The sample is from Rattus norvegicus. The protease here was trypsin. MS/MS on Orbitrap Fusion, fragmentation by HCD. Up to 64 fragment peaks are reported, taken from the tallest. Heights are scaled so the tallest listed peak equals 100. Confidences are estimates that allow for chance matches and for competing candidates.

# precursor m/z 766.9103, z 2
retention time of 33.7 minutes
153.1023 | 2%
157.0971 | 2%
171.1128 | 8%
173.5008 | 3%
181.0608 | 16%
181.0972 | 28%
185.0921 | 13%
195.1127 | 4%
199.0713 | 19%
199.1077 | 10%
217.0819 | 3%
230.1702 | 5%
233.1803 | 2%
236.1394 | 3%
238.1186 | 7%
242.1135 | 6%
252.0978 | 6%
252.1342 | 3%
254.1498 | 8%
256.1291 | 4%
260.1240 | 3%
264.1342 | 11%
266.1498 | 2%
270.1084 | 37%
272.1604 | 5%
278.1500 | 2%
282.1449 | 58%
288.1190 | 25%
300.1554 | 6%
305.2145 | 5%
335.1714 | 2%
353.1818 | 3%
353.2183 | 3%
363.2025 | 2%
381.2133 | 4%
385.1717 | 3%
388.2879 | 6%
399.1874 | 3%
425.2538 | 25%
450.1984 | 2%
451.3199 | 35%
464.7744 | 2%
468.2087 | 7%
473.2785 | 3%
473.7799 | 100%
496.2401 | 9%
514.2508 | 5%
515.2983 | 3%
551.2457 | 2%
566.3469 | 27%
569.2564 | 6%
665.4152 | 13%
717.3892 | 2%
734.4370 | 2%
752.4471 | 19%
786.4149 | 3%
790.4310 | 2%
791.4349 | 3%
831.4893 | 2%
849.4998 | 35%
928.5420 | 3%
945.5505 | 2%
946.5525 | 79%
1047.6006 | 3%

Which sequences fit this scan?
[Acetyl]-SSAPTTPPSVDK[TMTpro]
Probability correct: 99%

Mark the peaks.
| m/z | ion |
|---|---|
| 157.0971 | int PS-CO |
| 171.1128 | int PT-CO |
| 181.0972 | int PT-H2O |
| 185.0921 | int PS |
| 195.1127 | int PP |
| 199.0713 | b2-H2O |
| 199.1077 | int PT |
| 217.0819 | b2 |
| 238.1186 | int SAP-H2O |
| 256.1291 | int SAP |
| 260.1240 | a3 |
| 264.1342 | int PPS-H2O |
| 270.1084 | b3-H2O |
| 282.1449 | int PPS |
| 288.1190 | b3 |
| 300.1554 | int PTT |
| 305.2145 | cleaved tag |
| 381.2133 | int PPSV |
| 385.1717 | b4 |
| 399.1874 | int PSVD |
| 451.3199 | y1 |
| 464.7744 | y6-H2O++ |
| 468.2087 | b5-H2O |
| 473.7799 | y6++ |
| 496.2401 | int PPSVD |
| 515.2983 | y7-H2O++ |
| 566.3469 | y2 |
| 569.2564 | b6-H2O |
| 665.4152 | y3 |
| 734.4370 | y4-H2O |
| 752.4471 | y4 |
| 831.4893 | y5-H2O |
| 849.4998 | y5 |
| 928.5420 | y6-H2O |
| 946.5525 | y6 |
| 1047.6006 | y7 |

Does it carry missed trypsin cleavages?
Zero missed sites.

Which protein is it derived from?
Serine/threonine-protein phosphatase 2A 56 kDa regulatory subunit (Ppp2r5e, A0ABK0LBC2), residues 2 to 13.